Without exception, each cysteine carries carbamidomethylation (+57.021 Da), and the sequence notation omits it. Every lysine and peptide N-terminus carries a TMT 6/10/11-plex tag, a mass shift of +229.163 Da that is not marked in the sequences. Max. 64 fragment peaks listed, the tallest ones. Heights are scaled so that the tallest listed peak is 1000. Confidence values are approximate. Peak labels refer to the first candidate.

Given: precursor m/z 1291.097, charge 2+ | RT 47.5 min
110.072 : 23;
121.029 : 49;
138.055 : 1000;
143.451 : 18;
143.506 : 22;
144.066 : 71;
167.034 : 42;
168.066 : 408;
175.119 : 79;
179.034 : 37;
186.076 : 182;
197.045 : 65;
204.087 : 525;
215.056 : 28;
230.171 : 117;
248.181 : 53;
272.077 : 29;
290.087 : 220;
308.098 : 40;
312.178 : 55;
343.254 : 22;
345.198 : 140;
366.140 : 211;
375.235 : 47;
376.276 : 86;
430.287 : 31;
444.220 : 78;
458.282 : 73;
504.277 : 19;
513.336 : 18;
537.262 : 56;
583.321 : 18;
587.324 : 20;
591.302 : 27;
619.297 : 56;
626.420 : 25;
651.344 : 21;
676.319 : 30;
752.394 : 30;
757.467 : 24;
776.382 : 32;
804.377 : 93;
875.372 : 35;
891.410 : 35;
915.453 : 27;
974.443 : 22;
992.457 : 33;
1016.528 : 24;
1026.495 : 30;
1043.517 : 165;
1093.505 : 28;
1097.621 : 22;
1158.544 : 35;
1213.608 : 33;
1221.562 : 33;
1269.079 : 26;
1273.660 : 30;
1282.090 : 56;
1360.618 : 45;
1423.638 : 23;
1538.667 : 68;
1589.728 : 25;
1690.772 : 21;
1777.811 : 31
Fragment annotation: {"y1+": 175.119, "y3+": 375.235, "y4+": 504.277, "y5+": 651.344, "y6+": 752.394, "y7+": 915.453, "y8+": 1043.517, "y9+": 1158.544, "y11+": 1360.618, "y13+": 1589.728, "y14+": 1690.772, "y15+": 1777.811, "b1+": 345.198, "b2+": 458.282, "b5+": 804.377, "b6+": 891.410, "b7+": 992.457, "b8+": 1093.505, "b9+": 1221.562, "b11+": 1423.638, "b12+": 1538.667, "y8-NH3+": 1026.495, "b7-H2O+": 974.443, "a2+": 430.287, "a5+": 776.382, "parent-H2O++": 1282.090, "intact tag": 230.171}
Peptide: DLCGQ(deam)STTQAMDQYTFELSR
Est. probability: 50%
Close rivals: none found

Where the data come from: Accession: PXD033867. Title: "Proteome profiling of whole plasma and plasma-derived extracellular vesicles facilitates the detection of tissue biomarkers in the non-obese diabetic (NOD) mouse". Sample origin: Mus musculus. Sample details: strain: NOD; fraction: HiRIEF fraction 01. Protease used: trypsin. The mass spectrometer used was Q Exactive HF, with HCD as the fragmentation method.